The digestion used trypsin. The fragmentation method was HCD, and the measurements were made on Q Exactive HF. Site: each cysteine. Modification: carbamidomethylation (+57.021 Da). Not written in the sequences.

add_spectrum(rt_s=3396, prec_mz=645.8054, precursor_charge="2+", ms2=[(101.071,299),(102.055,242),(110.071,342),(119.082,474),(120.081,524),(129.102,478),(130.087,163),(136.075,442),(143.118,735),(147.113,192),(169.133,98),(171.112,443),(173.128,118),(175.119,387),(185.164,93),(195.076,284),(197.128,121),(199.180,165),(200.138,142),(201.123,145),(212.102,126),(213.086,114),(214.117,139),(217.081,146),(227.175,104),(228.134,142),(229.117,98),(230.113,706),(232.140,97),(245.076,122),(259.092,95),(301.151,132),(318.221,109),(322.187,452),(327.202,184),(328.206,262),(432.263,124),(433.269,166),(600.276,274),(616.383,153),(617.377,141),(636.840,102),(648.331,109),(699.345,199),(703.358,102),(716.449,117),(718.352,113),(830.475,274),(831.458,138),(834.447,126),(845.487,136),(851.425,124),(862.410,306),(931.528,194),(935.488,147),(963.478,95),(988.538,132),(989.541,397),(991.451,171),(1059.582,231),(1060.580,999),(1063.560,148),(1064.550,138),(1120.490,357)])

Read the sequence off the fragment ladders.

For the precursor at m/z 645.8054 in charge state 2+, the neutral mass is 1289.596 Da.

In the y series, reading runs from the C-terminus and begins at water plus a proton (19.018):
y1 175.119: +156.101 = R
y2 322.187: +147.068 = F
y4 600.276: +278.089 = a gap that may be D + Y, or F + M, or M + M(+15.99) (this step gives no order)
y5 699.345: +99.069 = V
y6 862.410: +163.065 = Y
y7 991.451: +129.041 = E
y8 1120.490: +129.039 = E
Subtract the last y ion from the whole peptide (MH+): 170.11 = a gap that may be A + V, or G + L/I (this step gives no order)

Reading, N- to C-terminus: <gap 170.11>EEYV<gap 278.089>FR (unresolved stretches are given as masses).

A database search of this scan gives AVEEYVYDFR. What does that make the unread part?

- AV: calculated 170.106, observed 170.11
- YD: calculated 278.090, observed 278.089
Whole peptide: calculated 1289.593 Da, measured 1289.596.

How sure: near certain, 99%
Annotated peaks: [(175.119, "y1"), (322.187, "y2"), (600.276, "y4"), (699.345, "y5"), (862.410, "y6"), (991.451, "y7"), (1120.490, "y8"), (171.112, "b2"), (143.118, "a2"), (102.055, "imm E"), (120.081, "imm F"), (136.075, "imm Y")]